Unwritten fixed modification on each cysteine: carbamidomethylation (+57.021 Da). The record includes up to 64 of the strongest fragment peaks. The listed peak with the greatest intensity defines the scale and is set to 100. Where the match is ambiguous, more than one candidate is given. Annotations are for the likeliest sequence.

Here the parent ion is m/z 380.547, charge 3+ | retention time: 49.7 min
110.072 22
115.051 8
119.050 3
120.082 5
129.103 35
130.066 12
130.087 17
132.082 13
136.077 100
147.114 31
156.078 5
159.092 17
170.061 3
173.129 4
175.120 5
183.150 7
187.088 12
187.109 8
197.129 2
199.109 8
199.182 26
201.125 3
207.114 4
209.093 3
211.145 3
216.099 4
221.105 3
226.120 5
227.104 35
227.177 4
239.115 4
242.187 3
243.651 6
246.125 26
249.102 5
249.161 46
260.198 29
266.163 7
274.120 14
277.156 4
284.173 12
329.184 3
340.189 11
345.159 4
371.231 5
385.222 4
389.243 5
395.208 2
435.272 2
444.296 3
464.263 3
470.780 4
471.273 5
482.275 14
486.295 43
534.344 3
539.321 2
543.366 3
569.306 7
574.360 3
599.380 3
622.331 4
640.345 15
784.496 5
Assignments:
| m/z | ion |
|---|---|
| 147.114 | y1 +K |
| 284.173 | y2 +H |
| 385.222 | y3 +T |
| 482.275 | y4 +P |
| 569.306 | y5 +S |
| 640.345 | y6 +A |
| 227.177 | b2 +LI |
| 129.103 | y1-H2O |
| 130.087 | y1-NH3 |
| 266.163 | y2-H2O |
| 464.263 | y4-H2O |
| 622.331 | y6-H2O |
| 199.182 | a2 |
| 345.159 | internal SWA |
| 110.072 | immonium H |
| 159.092 | immonium W |
Hits:
#1 LISWASPTHK | 0.99
Formula: C53H82N14O14; Explained intensity: 31%; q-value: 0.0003; Organism: Candida albicans; Neutral mass: 1138.619 Da; Residues whose order the peaks leave open: S3-W4

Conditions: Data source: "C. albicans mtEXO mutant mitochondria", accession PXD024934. The analysed material came from Candida albicans. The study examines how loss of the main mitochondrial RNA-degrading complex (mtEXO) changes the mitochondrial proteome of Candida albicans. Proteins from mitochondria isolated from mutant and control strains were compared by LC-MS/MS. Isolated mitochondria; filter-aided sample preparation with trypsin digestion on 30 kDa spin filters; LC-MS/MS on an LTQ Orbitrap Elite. Sample conditions: material: isolated mitochondria; extract: FASP trypsin digest. The proteins underwent trypsin digestion. Spectra from LTQ Orbitrap Elite, fragmentation method HCD.